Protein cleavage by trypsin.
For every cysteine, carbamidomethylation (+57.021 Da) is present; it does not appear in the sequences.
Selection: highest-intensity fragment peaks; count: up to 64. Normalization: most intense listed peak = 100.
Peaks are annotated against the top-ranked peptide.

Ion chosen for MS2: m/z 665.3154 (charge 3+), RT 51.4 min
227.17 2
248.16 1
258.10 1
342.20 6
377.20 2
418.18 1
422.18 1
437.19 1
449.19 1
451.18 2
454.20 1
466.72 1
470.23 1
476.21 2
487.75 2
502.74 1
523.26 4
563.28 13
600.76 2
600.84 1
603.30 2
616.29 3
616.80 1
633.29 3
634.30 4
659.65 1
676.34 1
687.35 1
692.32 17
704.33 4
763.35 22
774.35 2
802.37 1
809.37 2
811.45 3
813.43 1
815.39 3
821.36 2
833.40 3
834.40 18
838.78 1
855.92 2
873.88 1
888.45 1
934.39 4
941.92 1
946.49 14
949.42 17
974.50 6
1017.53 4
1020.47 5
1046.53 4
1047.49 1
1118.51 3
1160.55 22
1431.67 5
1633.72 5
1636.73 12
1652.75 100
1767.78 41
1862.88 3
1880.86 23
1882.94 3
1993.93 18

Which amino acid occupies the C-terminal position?
K, that is, lysine.

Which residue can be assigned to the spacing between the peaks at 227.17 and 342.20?
The separation is 115.03, consistent with aspartate (D) at residue mass 115.03.

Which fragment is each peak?
248.16  y2
377.20  y3
563.28  y4
692.32  y5
763.35  y6
834.40  y7
949.42  y8
1020.47  y9
1652.75  y14
1767.78  y15
1880.86  y16
227.17  b2
342.20  b3
974.50  b8
487.75  b8^2+
523.26  b9^2+
1160.55  b10
616.29  b11^2+
1431.67  b13
809.37  b14^2+
873.88  b15^2+
1862.88  y16-H2O
946.49  a8
659.65  precursor-NH3^3+
1993.93  precursor
633.29  internal-PRDTY
704.33  internal-PRDTYA

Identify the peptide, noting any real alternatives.
ILDPRDTYADAAEWETK
ID confidence: near certain, 99%

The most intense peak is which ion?
m/z: 1652.75 | Ion: y14 | Description: the last 14 residues (PRDTYADAAEWETK), charge 1+

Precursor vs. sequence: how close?
The expected m/z is 665.3216, making the error -9.3 ppm.

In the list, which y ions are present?
y2, y3, y4, y5, y6, y7, y8, y9, y14, y15 and y16.